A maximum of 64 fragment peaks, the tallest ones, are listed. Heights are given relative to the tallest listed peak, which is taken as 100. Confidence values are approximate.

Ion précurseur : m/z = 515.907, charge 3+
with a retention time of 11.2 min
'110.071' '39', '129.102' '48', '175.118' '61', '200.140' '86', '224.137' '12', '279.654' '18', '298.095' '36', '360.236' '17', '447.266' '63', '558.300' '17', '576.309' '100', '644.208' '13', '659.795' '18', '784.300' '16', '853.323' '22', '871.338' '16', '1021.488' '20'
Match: NIC[Carbamidomethyl]HGSDSVESGKR, probability 99%
Elemental formula: C60H100N22O24S | Calculated mass: 1544.7002 Da | Intensity explained: 90% | Backbone bonds with an ion: 8 of 13 | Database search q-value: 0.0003 | Observed mass: 1544.699 Da
Peak identities:
y1: 175.118
y3: 360.236
y4: 447.266
y4²⁺: 224.137
y5: 576.309
y10: 1021.488
y12²⁺: 659.795
b7: 784.300
b8: 871.338
y5-H2O: 558.300
y5-H2O²⁺: 279.654
b8-H2O: 853.323
a2: 200.140
int. C[Carbamidomethyl]H: 298.095
immonium H: 110.071

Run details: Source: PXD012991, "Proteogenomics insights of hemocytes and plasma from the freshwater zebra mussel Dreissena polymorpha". Species of origin: Dreissena polymorpha. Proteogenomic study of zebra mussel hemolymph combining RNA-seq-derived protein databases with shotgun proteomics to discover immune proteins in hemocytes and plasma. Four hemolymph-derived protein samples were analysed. The peptides come from proteins digested with trypsin. For these measurements the instrument was Q Exactive.